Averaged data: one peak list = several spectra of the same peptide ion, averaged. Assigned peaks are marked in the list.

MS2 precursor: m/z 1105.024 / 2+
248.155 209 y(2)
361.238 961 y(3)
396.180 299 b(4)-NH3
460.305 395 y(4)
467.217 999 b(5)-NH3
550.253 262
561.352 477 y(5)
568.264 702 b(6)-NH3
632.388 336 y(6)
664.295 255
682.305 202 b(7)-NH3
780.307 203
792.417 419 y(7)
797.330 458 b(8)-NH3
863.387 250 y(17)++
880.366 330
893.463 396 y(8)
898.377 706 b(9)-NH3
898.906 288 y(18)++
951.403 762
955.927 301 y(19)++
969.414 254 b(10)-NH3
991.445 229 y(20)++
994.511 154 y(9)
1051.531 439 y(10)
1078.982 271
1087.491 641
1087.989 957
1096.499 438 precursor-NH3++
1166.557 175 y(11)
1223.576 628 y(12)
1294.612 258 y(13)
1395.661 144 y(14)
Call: QVANATNDTAGDGTTC[+57.0215]ATVLTK - firm
Mods: carbamidomethylation on C16 | Molecular formula: C88H149N27O37S | Share of listed intensity explained: 73% | Cleavages seen: 17 of 21

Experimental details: The biological source of the sample is Zea mays. Fragmentation technique: CID.